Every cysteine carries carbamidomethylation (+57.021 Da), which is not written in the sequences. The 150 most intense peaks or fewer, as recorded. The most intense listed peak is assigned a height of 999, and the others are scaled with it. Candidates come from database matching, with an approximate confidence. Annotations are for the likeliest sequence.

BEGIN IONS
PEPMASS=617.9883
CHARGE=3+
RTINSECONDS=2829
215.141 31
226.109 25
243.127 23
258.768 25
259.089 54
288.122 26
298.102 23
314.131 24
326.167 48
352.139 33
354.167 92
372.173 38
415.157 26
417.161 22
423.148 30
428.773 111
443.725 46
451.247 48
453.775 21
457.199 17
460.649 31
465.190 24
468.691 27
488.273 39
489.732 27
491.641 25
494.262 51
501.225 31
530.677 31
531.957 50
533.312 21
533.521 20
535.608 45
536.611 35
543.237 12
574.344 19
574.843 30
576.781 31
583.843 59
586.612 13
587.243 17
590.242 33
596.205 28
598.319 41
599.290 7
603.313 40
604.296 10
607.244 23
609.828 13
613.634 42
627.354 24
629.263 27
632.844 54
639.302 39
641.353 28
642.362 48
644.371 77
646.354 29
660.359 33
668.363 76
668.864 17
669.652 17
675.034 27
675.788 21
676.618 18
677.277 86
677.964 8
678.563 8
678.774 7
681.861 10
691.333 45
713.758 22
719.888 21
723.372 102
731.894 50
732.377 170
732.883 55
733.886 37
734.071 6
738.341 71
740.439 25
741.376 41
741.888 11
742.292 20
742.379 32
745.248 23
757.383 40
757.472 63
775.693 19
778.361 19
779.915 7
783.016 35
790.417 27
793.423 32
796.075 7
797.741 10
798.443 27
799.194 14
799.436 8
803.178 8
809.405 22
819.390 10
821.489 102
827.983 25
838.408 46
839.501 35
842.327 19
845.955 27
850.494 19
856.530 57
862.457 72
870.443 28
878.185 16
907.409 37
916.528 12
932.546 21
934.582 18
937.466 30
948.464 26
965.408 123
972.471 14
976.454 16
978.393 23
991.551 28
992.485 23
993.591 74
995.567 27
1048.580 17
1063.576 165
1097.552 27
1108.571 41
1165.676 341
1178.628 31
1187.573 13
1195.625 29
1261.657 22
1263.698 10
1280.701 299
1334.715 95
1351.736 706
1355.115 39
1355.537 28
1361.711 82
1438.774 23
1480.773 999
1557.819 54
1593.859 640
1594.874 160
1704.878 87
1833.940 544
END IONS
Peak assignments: [(259.089, "b2+"), (354.167, "b3-H2O+"), (372.173, "b3+"), (417.161, "int EADT"), (428.773, "y7++"), (494.262, "y13+++"), (501.225, "b4+"), (531.957, "y14+++"), (574.344, "y10-H2O++"), (627.354, "y5-NH3+"), (644.371, "y5+"), (731.894, "y13-H2O++"), (732.377, "y13-NH3++"), (732.883, "y13-NH3++ iso1"), (740.439, "y6-NH3+"), (757.472, "y6+"), (839.501, "y7-NH3+"), (856.530, "y7+"), (978.393, "b9-H2O+"), (993.591, "y8+"), (1165.676, "y10+"), (1263.698, "y11-NH3+"), (1280.701, "y11+"), (1334.715, "y12-NH3+"), (1351.736, "y12+"), (1480.773, "y13+"), (1593.859, "y14+"), (1594.874, "y14+ iso1"), (1704.878, "y15-H2O+")]
Assignment: EELEADTAHVLALRER
Posterior probability: 0.99
Modifications: none | Chemical formula: C78H130N24O28 | Mass error: -3.0 ppm | Precursor neutral mass: 1850.943 Da

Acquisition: The digesting enzyme was trypsin. Mass spectrometer used: timsTOF Pro.